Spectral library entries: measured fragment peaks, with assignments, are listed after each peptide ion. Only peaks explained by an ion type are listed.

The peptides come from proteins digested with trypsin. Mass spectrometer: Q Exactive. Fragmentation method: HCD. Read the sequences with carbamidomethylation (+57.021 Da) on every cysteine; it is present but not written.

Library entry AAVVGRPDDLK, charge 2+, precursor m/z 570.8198
<peaks>
84.08=16.3 [K-NH3 immonium]
86.10=22.9 [L/I immonium]
115.09=13.6 [a2]
129.10=38.0 [y1-H2O]
130.09=18.7 [y1-NH3]
143.08=20.2 [b2]
147.11=44.8 [y1]
242.15=29.0 [b3]
242.18=7.7 [y2-H2O]
260.20=85.8 [y2]
375.22=8.5 [y3]
450.25=7.9 [y8++]
499.78=26.2 [y9++]
535.30=13.5 [y10++]
554.34=5.3 [b6]
587.30=4.5 [y5]
766.42=10.0 [b8]
782.41=3.3 [y7-H2O]
800.42=31.6 [y7]
881.44=100.0 [b9]
899.49=35.9 [y8]
994.53=17.6 [b10]
998.56=12.5 [y9]
</peaks>
ID confidence: 99%